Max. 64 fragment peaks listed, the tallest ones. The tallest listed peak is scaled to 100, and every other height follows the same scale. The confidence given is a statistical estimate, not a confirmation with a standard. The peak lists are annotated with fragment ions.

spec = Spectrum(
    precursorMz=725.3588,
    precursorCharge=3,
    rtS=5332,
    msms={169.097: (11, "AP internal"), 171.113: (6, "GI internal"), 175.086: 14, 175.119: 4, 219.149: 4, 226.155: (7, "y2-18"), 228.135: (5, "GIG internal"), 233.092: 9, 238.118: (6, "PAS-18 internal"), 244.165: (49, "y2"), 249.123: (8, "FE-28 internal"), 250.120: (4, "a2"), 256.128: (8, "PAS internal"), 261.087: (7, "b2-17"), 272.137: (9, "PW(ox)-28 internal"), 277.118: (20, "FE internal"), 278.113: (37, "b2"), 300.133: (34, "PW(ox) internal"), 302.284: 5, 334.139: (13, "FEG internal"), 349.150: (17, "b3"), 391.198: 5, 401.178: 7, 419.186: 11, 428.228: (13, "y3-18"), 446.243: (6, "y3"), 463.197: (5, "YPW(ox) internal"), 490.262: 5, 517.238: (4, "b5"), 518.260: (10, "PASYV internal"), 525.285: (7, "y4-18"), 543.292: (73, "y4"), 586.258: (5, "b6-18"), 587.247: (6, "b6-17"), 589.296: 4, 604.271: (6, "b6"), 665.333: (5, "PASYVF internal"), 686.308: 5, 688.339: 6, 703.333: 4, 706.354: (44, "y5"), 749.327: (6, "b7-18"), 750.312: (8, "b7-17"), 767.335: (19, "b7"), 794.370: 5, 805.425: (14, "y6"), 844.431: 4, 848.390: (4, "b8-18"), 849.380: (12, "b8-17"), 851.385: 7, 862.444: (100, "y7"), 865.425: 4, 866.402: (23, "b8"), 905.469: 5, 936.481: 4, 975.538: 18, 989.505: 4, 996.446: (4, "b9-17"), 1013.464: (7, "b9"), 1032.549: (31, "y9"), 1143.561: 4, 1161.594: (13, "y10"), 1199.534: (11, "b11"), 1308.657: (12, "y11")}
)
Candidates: {"YNAPASYVFEGIGVYPW(ox)PK": "90%"}
Modified residues: oxidation on W17; Precursor mass error: +1.2 ppm; Cleavages seen: 15 of 18; Protein match: Uncharacterized protein (Esi_0103_0021, D8LCE7); Taxon: Ectocarpus siliculosus; Precursor neutral mass: 2173.055 Da; Residues whose order the peaks leave open: Y1-N2, P4-A5, P18-K19

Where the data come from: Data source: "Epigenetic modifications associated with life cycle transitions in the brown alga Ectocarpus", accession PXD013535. The specimen is from Ectocarpus siliculosus. Conditions of this sample: strain: Ec32; material: histones from isolated nuclei; extract: acid-extracted histones, SDS-PAGE gel band, protease digest. Cleaved with trypsin. Tandem mass spectra were obtained on Q Exactive HF-X by means of HCD fragmentation.